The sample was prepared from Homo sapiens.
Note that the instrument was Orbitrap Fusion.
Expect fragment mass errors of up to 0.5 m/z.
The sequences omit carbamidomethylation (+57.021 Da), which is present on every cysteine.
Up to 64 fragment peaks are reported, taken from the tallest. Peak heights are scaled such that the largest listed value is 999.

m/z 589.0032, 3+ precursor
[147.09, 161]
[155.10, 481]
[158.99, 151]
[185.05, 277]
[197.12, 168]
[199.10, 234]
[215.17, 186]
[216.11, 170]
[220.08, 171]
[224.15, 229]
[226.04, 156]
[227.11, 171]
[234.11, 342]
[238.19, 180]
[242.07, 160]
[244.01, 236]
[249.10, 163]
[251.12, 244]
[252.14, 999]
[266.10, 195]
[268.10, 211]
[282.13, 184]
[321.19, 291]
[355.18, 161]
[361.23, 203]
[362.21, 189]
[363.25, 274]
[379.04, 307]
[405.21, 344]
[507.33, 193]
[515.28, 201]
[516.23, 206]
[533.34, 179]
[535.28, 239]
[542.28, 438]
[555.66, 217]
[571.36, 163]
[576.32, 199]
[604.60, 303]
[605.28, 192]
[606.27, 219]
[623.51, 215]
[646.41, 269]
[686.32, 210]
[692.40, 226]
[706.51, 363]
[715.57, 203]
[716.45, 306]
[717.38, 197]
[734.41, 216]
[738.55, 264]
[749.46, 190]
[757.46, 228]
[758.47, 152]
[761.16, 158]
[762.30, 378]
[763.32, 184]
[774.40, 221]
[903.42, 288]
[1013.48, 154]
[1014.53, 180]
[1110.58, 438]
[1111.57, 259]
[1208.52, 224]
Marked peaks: y1 +K[+8.0142] at 155.10 | y2 +L at 268.10 | y3 +H at 405.21 | y4 +Q at 533.34 | y5 +I at 646.41 | y6 +Q at 774.40 | y7 +E at 903.42 | b3 +K[+8.0142]LI at 363.25 | b5 +QD at 606.27 | b6 +Q at 734.41 | y2-NH3 at 251.12 | y4-H2O at 515.28 | y6-NH3 at 757.46 | y8-NH3 at 1014.53 | b6-H2O at 716.45 | y8²⁺ or y4-NH3 at 516.23 | b12²⁺ or y12-H2O²⁺ at 749.46
Best candidate: K[+8.0142]LIQDQQEQIQHLK[+8.0142]
Confidence: 99%
Mods: a heavy SILAC label on K1 and a heavy SILAC label on K14 | Molecular formula: C64[13C]12H129N19[15N]4O24 | Theoretical neutral mass: 1763.9865 Da | Precursor mass error: +0.7 ppm | Explained intensity: 27% | Protein: DNA repair protein RAD50 (RAD50, Q92878) | Location: 851-864 | Taxon: Homo sapiens | Measured neutral mass: 1763.988 Da | Residues whose order the peaks leave open: K1-I3, Q4-D5